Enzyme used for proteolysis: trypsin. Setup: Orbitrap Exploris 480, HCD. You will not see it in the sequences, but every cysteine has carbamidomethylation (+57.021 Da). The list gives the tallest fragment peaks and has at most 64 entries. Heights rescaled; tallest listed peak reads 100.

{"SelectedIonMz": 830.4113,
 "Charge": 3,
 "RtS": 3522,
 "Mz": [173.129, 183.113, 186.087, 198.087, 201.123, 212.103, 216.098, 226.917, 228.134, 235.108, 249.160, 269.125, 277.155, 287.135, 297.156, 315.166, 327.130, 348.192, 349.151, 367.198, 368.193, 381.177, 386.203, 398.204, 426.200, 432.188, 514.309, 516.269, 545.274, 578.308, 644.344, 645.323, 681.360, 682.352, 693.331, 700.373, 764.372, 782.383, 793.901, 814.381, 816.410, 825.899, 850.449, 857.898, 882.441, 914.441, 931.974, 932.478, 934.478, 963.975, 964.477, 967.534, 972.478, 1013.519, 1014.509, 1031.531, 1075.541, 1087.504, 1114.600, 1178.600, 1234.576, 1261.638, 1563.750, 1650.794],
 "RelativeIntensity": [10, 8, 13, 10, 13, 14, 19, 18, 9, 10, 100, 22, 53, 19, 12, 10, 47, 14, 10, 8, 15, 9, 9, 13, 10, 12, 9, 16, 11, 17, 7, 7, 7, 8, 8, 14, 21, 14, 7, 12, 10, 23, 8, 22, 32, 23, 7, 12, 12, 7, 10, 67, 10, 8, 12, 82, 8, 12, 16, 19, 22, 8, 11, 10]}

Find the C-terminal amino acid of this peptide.
It is lysine (K).

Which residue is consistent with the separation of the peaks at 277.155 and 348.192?
The gap is 71.037, which matches alanine (A), residue mass 71.037.

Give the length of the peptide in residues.
Its length is 23 residues.

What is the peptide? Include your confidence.
LYANTVLSGGSTMYPGIADRM[+15.9949]QK
Confidence: 99%

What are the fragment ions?
249.160: a2
269.125: internal ANT-H2O
277.155: b2
287.135: internal ANT
297.156: internal NTV-H2O
315.166: internal NTV
348.192: b3
349.151: internal YAN
386.203: internal ANTV
514.309: y4-CH4SO
516.269: y9++
545.274: b5-H2O
578.308: y4
644.344: b6-H2O
645.323: b6-NH3
693.331: y5
700.373: y6-CH4SO
764.372: y6
782.383: y15-CH4SO++
814.381: y15++
825.899: y16-CH4SO++
857.898: y16++
882.441: y17-CH4SO++
914.441: y17++
931.974: y18-CH4SO++
932.478: y18-CH4SO++ isotope
934.478: y8
963.975: y18++
964.477: y18++ isotope
967.534: y9-CH4SO
1013.519: y9-H2O
1031.531: y9
1261.638: y11-CH4SO
1563.750: y15-CH4SO
1650.794: y16-CH4SO